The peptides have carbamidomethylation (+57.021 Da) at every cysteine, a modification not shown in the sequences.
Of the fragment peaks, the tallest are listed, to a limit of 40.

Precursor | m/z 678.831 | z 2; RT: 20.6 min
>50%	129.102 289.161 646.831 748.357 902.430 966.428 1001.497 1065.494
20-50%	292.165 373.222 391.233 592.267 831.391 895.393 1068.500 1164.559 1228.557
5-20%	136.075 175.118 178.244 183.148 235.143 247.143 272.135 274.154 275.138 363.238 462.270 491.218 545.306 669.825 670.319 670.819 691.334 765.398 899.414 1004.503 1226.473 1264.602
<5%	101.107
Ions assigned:
| m/z | ion |
|---|---|
| 175.118 | y1 +R |
| 289.161 | y2 +N |
| 491.218 | y4 +SD |
| 592.267 | y5 +T |
| 691.334 | y6 +V |
| 748.357 | y7 +G |
| 895.393 | y8 +M(ox) |
| 966.428 | y9 +A |
| 1065.494 | y10 +V |
| 1228.557 | y11 +Y |
| 292.165 | b2 +KY |
| 391.233 | b3 +V |
| 462.270 | b4 +A |
| 765.398 | b7 +M(ox)GV |
| 1068.500 | b10 +TSD |
| 272.135 | y2-NH3 |
| 831.391 | y8-CH4SO |
| 902.430 | y9-CH4SO |
| 1001.497 | y10-CH4SO |
| 1164.559 | y11-CH4SO |
| 274.154 | b2-H2O |
| 275.138 | b2-NH3 |
| 373.222 | b3-H2O |
| 545.306 | b5-CH4SO |
| 1004.503 | b10-CH4SO |
| 101.107 | a1 |
| 363.238 | a3 |
| 646.831 | precursor-CH4SO++ |
| 669.825 | precursor-H2O++ |
| 670.319 | precursor-NH3++ |
| 136.075 | imm Y |
| 670.819 | precursor-NH3++ 13C |
Best hit: KYVAM(ox)GVTSDNR
Match confidence: 0.99
Runners-up: -
PTMs: oxidation on M5
Theoretical neutral mass: 1355.6503 Da
Intensity explained: 86%
Bonds covered: 10 of 11
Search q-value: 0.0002
Order not fixed by the main ion series: S9-D10

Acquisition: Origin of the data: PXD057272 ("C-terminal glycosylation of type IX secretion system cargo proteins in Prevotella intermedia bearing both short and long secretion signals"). Organism(s): Prevotella intermedia ATCC 25611 = DSM 20706. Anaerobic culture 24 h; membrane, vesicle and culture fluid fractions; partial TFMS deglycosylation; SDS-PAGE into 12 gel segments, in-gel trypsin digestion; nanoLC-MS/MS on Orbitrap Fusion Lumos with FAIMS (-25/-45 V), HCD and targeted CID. Sample details: strain: ATCC 25611; medium: brain-heart infusion and tryptic soy broth with hemin, vitamin K and cysteine; time: 24 h growth. Protein digestion was performed with trypsin. Acquired on Orbitrap Fusion Lumos with HCD.